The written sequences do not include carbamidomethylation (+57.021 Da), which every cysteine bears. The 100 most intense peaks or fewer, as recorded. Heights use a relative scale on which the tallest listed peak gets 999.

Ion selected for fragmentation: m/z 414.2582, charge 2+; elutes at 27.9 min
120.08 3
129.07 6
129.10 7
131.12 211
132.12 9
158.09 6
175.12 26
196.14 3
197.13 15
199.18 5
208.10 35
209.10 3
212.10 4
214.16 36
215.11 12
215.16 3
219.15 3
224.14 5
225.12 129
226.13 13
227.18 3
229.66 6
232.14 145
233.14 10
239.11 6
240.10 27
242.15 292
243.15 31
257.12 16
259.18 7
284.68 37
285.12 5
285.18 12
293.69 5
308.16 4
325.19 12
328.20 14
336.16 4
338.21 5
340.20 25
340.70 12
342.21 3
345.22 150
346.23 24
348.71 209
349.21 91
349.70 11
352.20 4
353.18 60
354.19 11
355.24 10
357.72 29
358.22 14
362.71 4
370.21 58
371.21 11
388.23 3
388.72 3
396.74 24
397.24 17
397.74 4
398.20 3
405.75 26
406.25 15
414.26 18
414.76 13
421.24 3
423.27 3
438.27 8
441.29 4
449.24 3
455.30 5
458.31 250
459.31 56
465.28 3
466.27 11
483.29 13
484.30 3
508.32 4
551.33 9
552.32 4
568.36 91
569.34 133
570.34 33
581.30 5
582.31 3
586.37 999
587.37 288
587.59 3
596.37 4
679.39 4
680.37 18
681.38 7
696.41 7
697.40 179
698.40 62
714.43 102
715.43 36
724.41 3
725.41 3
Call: LQQLLGR 99%
PTMs: none | Elemental formula: C36H66N12O10 | Calculated monoisotopic mass: 826.5025 Da | Explained intensity: 77% | Bonds covered: 6 of 6 | Stretches of unproven order: none
Annotation: 586.37 y5, 242.15 b2, 587.37 y5 M+1, 458.31 y4, 697.40 y6-NH3, 345.22 y3, 232.14 y2, 569.34 y5-NH3, 225.12 b2-NH3, 714.43 y6, 698.40 y6-NH3 M+1, 353.18 b3-NH3, 370.21 b3, 459.31 y4 M+1, 715.43 y6 M+1, 214.16 a2, 570.34 y5-NH3 M+1, 243.15 b2 M+1, 357.72 y6++, 175.12 y1, 405.75 precursor-NH3++, 346.23 y3 M+1, 414.26 precursor++, 257.12 internal QQ, 406.25 precursor-NH3++ M+1, 328.20 y3-NH3, 358.22 y6++ M+1, 226.13 b2-NH3 M+1, 414.76 precursor++ M+1, 483.29 b4, 215.11 y2-NH3, 371.21 b3 M+1, 466.27 b4-NH3, 354.19 b3-NH3 M+1, 233.14 y2 M+1, 355.24 internal QLL, 158.09 y1-NH3, 229.66 y4++, 293.69 y5++, 224.14 b2-H2O, 199.18 internal LL-CO, 455.30 a4, 441.29 y4-NH3, 596.37 b5, 352.20 b3-H2O, 465.28 b4-H2O, 227.18 internal LL, 342.21 a3, 484.30 b4 M+1, 215.16 a2 M+1

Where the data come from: Recorded for this sample: run type: standard. Frag. method: HCD. Material: synthetic peptides.